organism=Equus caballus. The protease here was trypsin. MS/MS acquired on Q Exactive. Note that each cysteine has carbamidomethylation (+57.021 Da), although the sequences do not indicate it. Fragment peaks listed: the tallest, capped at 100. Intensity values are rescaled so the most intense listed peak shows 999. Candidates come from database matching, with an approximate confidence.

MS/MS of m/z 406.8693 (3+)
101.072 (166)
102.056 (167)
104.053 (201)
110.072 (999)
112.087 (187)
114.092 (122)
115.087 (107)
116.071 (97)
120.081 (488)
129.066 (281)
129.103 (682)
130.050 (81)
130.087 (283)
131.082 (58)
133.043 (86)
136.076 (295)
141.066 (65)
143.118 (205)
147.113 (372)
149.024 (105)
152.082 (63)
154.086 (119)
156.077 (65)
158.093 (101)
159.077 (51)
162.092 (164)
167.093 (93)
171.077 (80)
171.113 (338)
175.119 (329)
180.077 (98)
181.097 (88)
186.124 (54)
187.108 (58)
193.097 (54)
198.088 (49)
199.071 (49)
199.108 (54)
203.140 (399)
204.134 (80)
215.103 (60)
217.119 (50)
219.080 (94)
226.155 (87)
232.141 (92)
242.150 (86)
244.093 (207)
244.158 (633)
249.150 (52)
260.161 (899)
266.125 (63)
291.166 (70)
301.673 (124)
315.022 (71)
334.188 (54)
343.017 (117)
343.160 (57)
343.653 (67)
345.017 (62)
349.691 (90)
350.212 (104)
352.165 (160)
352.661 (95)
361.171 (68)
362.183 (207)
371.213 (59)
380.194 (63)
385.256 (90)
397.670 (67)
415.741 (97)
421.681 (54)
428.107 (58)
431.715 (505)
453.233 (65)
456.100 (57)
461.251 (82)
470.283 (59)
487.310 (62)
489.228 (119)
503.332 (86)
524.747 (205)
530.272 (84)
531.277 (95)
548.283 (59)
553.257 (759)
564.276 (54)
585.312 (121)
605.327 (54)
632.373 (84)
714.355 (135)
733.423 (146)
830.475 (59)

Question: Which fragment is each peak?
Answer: y1 at 175.119; y2 at 232.141; y4 at 487.310; y4++ at 244.158; y5++ at 301.673; y7++ at 431.715; y8++ at 489.228; y9++ at 524.747; y10++ at 553.257; b2 at 171.113; b3 at 242.150; y1-NH3 at 158.093; y3-NH3 at 371.213; y4-NH3 at 470.283; y5-NH3 at 585.312; y6-NH3 at 714.355; a2 at 143.118; internal-GAD at 244.093; imm(E) at 102.056; imm(M) at 104.053; imm(R-NH3) at 112.087

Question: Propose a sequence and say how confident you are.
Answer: LGADMEDVRGR (99%)

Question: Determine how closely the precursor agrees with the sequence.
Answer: We calculate m/z 406.8680, so the error is +3.1 ppm.

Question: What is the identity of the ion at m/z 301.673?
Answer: The ion y5++ accounts for m/z 301.673: the last 5 residues (DVRGR), charge 2+.